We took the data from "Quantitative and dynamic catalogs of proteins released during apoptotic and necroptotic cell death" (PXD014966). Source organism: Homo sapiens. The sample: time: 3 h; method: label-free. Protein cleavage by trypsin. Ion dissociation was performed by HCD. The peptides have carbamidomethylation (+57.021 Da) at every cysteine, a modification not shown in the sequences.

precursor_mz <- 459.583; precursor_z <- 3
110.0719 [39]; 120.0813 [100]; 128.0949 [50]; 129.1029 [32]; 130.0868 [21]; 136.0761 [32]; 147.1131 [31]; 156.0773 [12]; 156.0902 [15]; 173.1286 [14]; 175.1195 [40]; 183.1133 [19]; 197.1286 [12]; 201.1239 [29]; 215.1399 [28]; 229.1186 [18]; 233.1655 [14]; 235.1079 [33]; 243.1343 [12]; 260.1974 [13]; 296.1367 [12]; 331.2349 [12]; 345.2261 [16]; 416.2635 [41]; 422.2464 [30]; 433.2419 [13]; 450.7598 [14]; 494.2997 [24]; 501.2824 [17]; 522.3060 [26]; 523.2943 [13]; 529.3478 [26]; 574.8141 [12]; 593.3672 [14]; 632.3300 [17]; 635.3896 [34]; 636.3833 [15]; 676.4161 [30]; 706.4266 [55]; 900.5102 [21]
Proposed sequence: IDFTGHALALYR (firm, 99%)
Elemental formula: C64H97N17O17
Theoretical neutral mass: 1375.7248 Da
Backbone bonds with an ion: 9 of 11
Specificity: one end was not made by the enzyme
Peak assignments:
110.0719 [39] <Imm-H>; 120.0813 [100] <Imm-F>; 128.0949 [50] <unassigned>; 129.1029 [32] <unassigned>; 130.0868 [21] <unassigned>; 136.0761 [32] <Imm-Y>; 147.1131 [31] <unassigned>; 156.0773 [12] <unassigned>; 156.0902 [15] <unassigned>; 173.1286 [14] <unassigned>; 175.1195 [40] <y1>; 183.1133 [19] <unassigned>; 197.1286 [12] <unassigned>; 201.1239 [29] <a2>; 215.1399 [28] <unassigned>; 229.1186 [18] <b2>; 233.1655 [14] <unassigned>; 235.1079 [33] <unassigned>; 243.1343 [12] <unassigned>; 260.1974 [13] <unassigned>; 296.1367 [12] <internal TGH>; 331.2349 [12] <unassigned>; 345.2261 [16] <unassigned>; 416.2635 [41] <unassigned>; 422.2464 [30] <y7²⁺>; 433.2419 [13] <unassigned>; 450.7598 [14] <y8²⁺>; 494.2997 [24] <unassigned>; 501.2824 [17] <y9²⁺>; 522.3060 [26] <y4>; 523.2943 [13] <unassigned>; 529.3478 [26] <unassigned>; 574.8141 [12] <y10²⁺>; 593.3672 [14] <unassigned>; 632.3300 [17] <y11²⁺>; 635.3896 [34] <y5>; 636.3833 [15] <unassigned>; 676.4161 [30] <unassigned>; 706.4266 [55] <y6>; 900.5102 [21] <y8>